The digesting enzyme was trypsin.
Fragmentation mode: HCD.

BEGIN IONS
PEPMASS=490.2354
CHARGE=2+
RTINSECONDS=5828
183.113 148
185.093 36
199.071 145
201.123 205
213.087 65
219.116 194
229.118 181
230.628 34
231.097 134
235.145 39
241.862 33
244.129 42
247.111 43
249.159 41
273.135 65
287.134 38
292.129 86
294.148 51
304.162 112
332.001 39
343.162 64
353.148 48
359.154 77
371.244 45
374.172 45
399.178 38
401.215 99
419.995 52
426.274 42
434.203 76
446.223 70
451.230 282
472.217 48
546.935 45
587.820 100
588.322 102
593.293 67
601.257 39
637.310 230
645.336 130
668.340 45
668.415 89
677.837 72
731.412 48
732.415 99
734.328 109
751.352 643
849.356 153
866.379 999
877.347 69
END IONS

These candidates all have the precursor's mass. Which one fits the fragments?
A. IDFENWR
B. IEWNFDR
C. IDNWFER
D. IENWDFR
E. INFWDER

C, which is IDNWFER. The counts of b and y ions that match are 3 for A, 1 for B, 7 for C, 1 for D and 2 for E.

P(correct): 0.99
Matched peaks: 201.123 [a(2)] | 229.118 [b(2)] | 287.134 [y(2)-NH3] | 304.162 [y(2)] | 343.162 [b(3)] | 434.203 [y(3)-NH3] | 451.230 [y(3)] | 637.310 [y(4)] | 734.328 [y(5)-NH3] | 751.352 [y(5)] | 849.356 [y(6)-NH3] | 866.379 [y(6)]